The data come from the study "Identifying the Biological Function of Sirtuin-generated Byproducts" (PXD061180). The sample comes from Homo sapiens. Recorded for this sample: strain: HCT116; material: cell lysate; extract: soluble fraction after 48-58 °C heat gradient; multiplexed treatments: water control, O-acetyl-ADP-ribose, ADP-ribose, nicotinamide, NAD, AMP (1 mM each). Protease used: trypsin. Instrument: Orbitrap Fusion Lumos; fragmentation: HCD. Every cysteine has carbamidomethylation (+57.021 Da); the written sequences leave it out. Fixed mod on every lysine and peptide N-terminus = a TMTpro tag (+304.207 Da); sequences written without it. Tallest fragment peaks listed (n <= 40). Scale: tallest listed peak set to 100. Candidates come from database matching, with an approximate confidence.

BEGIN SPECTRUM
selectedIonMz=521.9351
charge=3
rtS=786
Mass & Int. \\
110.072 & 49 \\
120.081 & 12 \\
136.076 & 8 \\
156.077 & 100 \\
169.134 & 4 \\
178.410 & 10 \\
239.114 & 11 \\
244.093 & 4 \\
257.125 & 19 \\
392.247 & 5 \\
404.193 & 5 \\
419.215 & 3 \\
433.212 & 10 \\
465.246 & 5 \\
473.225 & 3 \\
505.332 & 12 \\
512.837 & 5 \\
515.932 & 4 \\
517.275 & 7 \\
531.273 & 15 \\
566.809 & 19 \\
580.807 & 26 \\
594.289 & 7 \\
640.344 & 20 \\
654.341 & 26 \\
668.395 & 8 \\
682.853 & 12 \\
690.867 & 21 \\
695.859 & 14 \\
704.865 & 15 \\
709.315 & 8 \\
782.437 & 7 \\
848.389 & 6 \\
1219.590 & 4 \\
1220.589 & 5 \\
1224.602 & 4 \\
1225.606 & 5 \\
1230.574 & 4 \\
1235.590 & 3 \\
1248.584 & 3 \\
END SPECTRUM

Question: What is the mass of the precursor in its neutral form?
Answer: M = (m/z − 1.00728) × 3 = 1562.783 Da.

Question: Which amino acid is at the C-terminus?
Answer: Histidine (H).

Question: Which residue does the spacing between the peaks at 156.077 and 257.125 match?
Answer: Taking the difference yields 101.048, in agreement with threonine (T), residue mass 101.048.

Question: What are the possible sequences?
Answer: CEDRPVVFTH (0.99)

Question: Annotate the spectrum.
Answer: y1 156.077; y2 257.125; y3 404.193; b1 465.246; b2 594.289; b3 709.315; b4^2+ 433.212; b6^2+ 531.273; b7^2+ 580.807; b8^2+ 654.341; b9^2+ 704.865; y2-H2O 239.114; b4-NH3 848.389; b5-NH3^2+ 473.225; b9-H2O^2+ 695.859; parent-H2O^3+ 515.932; immonium H 110.072; immonium F 120.081